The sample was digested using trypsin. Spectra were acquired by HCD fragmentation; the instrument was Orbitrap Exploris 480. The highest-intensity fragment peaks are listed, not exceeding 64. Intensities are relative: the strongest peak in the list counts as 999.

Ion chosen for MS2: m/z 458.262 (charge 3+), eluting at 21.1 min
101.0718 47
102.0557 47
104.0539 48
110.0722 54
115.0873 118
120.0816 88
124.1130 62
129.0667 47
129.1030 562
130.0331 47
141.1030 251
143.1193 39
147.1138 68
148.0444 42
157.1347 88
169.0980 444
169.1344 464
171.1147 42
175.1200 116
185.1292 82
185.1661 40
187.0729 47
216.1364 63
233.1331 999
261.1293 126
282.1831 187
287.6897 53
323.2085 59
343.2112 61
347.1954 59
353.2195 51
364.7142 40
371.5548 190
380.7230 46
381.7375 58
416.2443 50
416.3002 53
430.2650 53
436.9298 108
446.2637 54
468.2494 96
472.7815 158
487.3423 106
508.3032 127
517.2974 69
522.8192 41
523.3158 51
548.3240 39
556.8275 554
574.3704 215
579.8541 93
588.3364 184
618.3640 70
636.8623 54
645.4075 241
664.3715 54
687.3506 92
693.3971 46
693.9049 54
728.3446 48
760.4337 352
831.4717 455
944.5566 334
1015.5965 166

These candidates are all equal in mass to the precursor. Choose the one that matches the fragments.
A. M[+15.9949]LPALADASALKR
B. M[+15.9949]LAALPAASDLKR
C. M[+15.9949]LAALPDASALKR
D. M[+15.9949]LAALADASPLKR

A

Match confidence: 0.99
Identified fragments: 104.0539 -> imm. M, 141.1030 -> internal PA-CO, 157.1347 -> internal AL-CO, 169.0980 -> internal PA, 175.1200 -> y_1, 185.1292 -> internal AL, 187.0729 -> internal AD, 233.1331 -> a_2, 261.1293 -> b_2, 282.1831 -> internal LPA, 287.6897 -> y_5++, 323.2085 -> y_6++, 353.2195 -> internal PALA, 371.5548 -> y_11+++, 380.7230 -> y_7++, 416.2443 -> y_8++, 416.3002 -> y_3, 436.9298 -> p-CH4SO+++, 468.2494 -> internal PALAD, 472.7815 -> y_9++, 487.3423 -> y_4, 508.3032 -> y_10++, 556.8275 -> y_11++, 574.3704 -> y_5, 645.4075 -> y_6, 664.3715 -> b_7-CH4SO, 760.4337 -> y_7, 831.4717 -> y_8, 944.5566 -> y_9, 1015.5965 -> y_10